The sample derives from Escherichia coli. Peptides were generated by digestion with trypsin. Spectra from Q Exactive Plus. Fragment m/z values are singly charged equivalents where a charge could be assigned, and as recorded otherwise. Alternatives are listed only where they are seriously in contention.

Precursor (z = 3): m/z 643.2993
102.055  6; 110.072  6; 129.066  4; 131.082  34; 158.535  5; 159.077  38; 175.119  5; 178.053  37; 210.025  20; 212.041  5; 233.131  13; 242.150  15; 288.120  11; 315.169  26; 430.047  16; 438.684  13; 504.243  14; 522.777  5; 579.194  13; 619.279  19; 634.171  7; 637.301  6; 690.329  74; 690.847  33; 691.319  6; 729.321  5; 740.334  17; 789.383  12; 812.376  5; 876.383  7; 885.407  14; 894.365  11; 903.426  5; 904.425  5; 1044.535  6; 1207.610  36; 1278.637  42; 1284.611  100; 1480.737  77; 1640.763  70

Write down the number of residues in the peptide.
It has 17 residues.

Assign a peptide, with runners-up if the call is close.
SAEC(+57.02)TTAYNNALKEAER
Posterior probability: 99%

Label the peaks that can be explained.
y1+ at 175.119 | y4+ at 504.243 | y9+ at 1044.535 | y9++ at 522.777 | y10+ at 1207.610 | y11+ at 1278.637 | y13+ at 1480.737 | y14+ at 1640.763 | y15++ at 885.407 | b2+ at 159.077 | b3+ at 288.120 | y14-NH3++ at 812.376 | a2+ at 131.082 | precursor-H2O+++ at 637.301 | E immonium at 102.055

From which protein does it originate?
UPF0441 protein YgiB (ygiB, Q8XBP4), residues 61 to 77.